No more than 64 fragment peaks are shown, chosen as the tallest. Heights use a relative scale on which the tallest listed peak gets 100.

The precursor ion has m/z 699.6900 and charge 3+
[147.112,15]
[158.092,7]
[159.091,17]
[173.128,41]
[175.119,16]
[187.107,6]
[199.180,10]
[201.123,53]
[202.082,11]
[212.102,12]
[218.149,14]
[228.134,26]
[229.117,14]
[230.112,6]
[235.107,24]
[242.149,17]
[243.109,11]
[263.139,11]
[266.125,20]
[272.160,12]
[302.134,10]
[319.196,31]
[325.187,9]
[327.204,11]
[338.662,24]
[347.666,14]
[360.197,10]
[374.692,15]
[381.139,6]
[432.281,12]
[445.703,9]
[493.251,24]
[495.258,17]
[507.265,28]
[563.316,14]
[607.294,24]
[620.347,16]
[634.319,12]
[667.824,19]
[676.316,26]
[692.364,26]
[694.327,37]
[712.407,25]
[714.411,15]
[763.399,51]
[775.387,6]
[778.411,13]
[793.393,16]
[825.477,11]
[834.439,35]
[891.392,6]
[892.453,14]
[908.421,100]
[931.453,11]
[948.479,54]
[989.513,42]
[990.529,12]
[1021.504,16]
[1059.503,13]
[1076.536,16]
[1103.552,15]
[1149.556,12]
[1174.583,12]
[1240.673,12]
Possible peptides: {"HQNLNSVDLQNAAEMLTAK": "high, 90%"}
Chemical formula: C87H145N27O31S
Mass error: +7.7 ppm
Backbone bonds with an ion: 16 of 18
Protein: Rho GTPase-activating protein 29 (ARHGAP29, Q52LW3)
Precursor neutral mass: 2096.048 Da
Stretches of unproven order: H1-Q2, N3-L4
Fragment annotation: 147.112 (y1), 187.107 (int SV), 201.123 (y2-NH3), 202.082 (int NS), 218.149 (y2), 228.134 (int NL), 229.117 (int DL), 242.149 (int LQ), 243.109 (int QN), 266.125 (b2), 302.134 (int SVD), 319.196 (y3), 338.662 (b6-H2O++), 347.666 (b6++), 432.281 (y4), 445.703 (b8-H2O++), 493.251 (b4), 563.316 (y5), 607.294 (b5), 667.824 (b12++), 676.316 (b6-H2O), 692.364 (y6), 694.327 (b6), 763.399 (y7), 775.387 (b7-H2O), 793.393 (b7), 834.439 (y8), 891.392 (b8-NH3), 908.421 (b8), 931.453 (y9-NH3), 948.479 (y9), 1021.504 (b9), 1059.503 (y10-NH3), 1076.536 (y10), 1149.556 (b10)

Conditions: Sample organism: Homo sapiens. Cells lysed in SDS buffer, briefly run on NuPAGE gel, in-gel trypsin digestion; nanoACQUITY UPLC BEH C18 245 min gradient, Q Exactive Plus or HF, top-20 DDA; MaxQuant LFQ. Sample details: material: cultured cells; medium: RPMI 1640 with 10% fetal calf serum. Enzymatic digestion was performed using trypsin. Tandem mass spectra were obtained by HCD.